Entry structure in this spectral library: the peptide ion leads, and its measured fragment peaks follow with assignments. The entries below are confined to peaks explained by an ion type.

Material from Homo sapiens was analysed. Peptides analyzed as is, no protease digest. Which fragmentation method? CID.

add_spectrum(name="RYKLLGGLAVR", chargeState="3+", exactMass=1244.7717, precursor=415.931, ms2=[(175.118, 30, "y(1)"), (216.122, 185, "b(3)-NH3²⁺"), (272.173, 260, "b(4)-H2O²⁺"), (274.186, 25, "y(2)"), (281.177, 111, "b(4)²⁺"), (337.720, 139, "b(5)²⁺"), (343.220, 67, "y(7)²⁺"), (345.223, 233, "y(3)"), (448.264, 183, "b(3)"), (458.306, 81, "y(4)"), (515.327, 246, "y(5)"), (543.335, 27, "b(4)-H2O"), (561.349, 235, "b(4)"), (572.349, 999, "y(6)"), (685.433, 91, "y(7)")])
Chance of being right: 0.99

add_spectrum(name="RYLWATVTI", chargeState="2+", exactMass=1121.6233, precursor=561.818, ms2=[(201.122, 18, "internal TV"), (215.138, 18, "y(2)-H2O"), (233.149, 371, "y(2)"), (332.216, 44, "y(3)"), (436.741, 170, "b(7)-H2O²⁺"), (445.746, 77, "b(7)²⁺"), (487.266, 175, "b(8)-H2O²⁺"), (496.270, 665, "b(8)²⁺"), (504.302, 44, "y(5)"), (619.334, 92, "b(4)"), (690.371, 181, "b(5)"), (774.389, 18, "b(6)-NH3"), (791.411, 228, "b(6)"), (890.485, 999, "b(7)"), (991.538, 153, "b(8)")])
Chance of being right: 0.98

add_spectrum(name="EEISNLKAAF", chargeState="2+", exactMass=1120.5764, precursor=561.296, ms2=[(166.086, 242, "y(1)"), (231.097, 18, "a(2)"), (237.122, 97, "y(2)"), (241.081, 46, "b(2)-H2O"), (259.091, 95, "b(2)"), (308.159, 24, "y(3)"), (354.165, 126, "b(3)-H2O"), (372.175, 52, "b(3)"), (432.251, 60, "y(8)²⁺"), (434.231, 62, "b(8)-H2O²⁺"), (436.253, 360, "y(4)"), (441.197, 63, "b(4)-H2O"), (469.749, 135, "b(9)-H2O²⁺"), (478.755, 73, "b(9)²⁺"), (663.380, 119, "y(6)"), (668.323, 525, "b(6)-H2O"), (686.333, 75, "b(6)"), (750.411, 340, "y(7)"), (796.416, 53, "b(7)-H2O"), (863.493, 165, "y(8)"), (867.455, 340, "b(8)-H2O"), (885.464, 67, "b(8)"), (938.492, 999, "b(9)-H2O"), (956.502, 377, "b(9)")])
Chance of being right: 0.99